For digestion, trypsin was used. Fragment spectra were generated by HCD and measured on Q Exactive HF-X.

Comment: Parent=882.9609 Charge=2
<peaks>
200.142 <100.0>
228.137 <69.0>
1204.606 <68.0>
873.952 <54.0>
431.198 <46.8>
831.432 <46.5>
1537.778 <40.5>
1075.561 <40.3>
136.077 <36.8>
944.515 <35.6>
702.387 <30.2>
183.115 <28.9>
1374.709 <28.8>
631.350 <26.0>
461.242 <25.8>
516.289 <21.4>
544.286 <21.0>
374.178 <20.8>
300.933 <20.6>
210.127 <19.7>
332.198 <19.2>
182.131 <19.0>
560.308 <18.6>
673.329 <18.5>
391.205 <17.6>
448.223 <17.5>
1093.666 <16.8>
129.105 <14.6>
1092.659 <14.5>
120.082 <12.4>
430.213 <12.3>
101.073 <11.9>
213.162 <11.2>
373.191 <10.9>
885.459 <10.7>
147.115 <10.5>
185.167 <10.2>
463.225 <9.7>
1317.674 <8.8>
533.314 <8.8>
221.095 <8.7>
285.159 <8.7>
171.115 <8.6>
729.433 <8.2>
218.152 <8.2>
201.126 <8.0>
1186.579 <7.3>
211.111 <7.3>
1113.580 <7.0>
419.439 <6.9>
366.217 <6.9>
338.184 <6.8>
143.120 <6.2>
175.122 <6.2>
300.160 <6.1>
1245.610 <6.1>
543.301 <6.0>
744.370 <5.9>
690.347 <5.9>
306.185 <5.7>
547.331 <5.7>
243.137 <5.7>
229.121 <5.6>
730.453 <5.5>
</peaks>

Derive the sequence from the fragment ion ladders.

The precursor ion (m/z 882.9609, charge 2+) has a neutral mass of 1763.907 Da.

Reading the y ions from the C-terminus, with water plus a proton (19.018) as the start:
y1 147.115: +128.097 = K
y2 218.152: +71.037 = A
y3 332.198: +114.046 = N
y4 461.242: +129.044 = E
y5 560.308: +99.066 = V
y6 631.350: +71.042 = A
y7 702.387: +71.037 = A
y8 831.432: +129.045 = E
y9 944.515: +113.083 = L/I
y10 1075.561: +131.046 = M
y11 1204.606: +129.045 = E
y13 1374.709: +170.103 = a gap consistent with A + V, or G + L/I
y14 1537.778: +163.069 = Y
Interval from the last y ion to the full peptide (MH+): 227.14 = a gap consistent with A + R, or L/I + N, or Q + V

We read the b series from the N-terminus, starting from a proton (1.007):
b2 228.137: +227.130 = a gap consistent with A + R, or L/I + N, or Q + V
b3 391.205: +163.068 = Y
b4 448.223: +57.018 = G
b6 690.347: +242.124 = a gap consistent with E + L/I, or K + N

Joining the ladders at b 448.223 and y 1204.606: 113.09 = L/I

Result: <gap 227.130>YGLEMLEAAVENAK, incomplete where a mass is shown. Leu and Ile weigh the same, so both are written L.

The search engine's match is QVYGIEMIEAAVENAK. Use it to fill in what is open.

Gap 227.130 -> QV (227.127)
Whole peptide: calculated 1763.876 Da, measured 1763.907.

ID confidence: high, 99%
Ions assigned:
147.115 y1 +K
218.152 y2 +A
332.198 y3 +N
461.242 y4 +E
560.308 y5 +V
631.350 y6 +A
702.387 y7 +A
831.432 y8 +E
944.515 y9 +I
1075.561 y10 +M
1204.606 y11 +E
1374.709 y13 +GI
1537.778 y14 +Y
228.137 b2 +QV
391.205 b3 +Y
448.223 b4 +G
690.347 b6 +IE
129.105 y1-H2O
201.126 y2-NH3
210.127 b2-H2O
211.111 b2-NH3
373.191 b3-H2O
374.178 b3-NH3
430.213 b4-H2O
431.198 b4-NH3
543.301 b5-H2O
544.286 b5-NH3
673.329 b6-NH3
101.073 a1
200.142 a2
873.952 precursor-H2O^2+
143.120 int(GI-CO)
171.115 int(GI)
221.095 int(YG)
229.121 int(VE)
243.137 int(IE)
300.160 int(GIE)
463.225 int(YGIE)
136.077 Imm-Y